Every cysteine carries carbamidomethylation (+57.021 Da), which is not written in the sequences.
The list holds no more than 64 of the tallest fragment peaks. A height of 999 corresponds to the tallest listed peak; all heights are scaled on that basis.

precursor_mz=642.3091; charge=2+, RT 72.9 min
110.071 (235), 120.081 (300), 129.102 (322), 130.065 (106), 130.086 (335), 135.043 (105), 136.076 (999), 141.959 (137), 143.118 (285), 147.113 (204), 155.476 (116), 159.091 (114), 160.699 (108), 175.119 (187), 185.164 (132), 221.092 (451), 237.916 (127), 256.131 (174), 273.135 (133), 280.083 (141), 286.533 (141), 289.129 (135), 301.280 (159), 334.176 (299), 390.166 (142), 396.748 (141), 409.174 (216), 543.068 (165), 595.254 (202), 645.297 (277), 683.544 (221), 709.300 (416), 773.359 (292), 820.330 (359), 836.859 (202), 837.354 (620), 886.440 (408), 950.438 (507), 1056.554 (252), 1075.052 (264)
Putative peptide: YGILQNWM(ox)DK
Conf.: 99%
Other candidates: none close
Mods: oxidation on M8 | Formula: C58H86N14O17S | Precursor error: +1.6 ppm | Bond coverage: 7 of 9 | Order taken from the database: Y1-G2, M8-D9
What each peak is:
* 129.10 = y1-H2O
* 130.09 = y1-NH3
* 136.08 = imm. Y
* 147.11 = y1
* 159.09 = imm. W
* 221.09 = b2
* 334.18 = b3
* 409.17 = y3
* 595.25 = y4
* 645.30 = y5-CH4SO
* 709.30 = y5
* 773.36 = y6-CH4SO
* 820.33 = y6-NH3
* 837.35 = y6
* 886.44 = y7-CH4SO
* 950.44 = y7

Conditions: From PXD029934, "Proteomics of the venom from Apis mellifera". The biological material was derived from Apis mellifera. The sample: material: crude venom. Protease for the digest: trypsin. MS used: Q Exactive HF-X.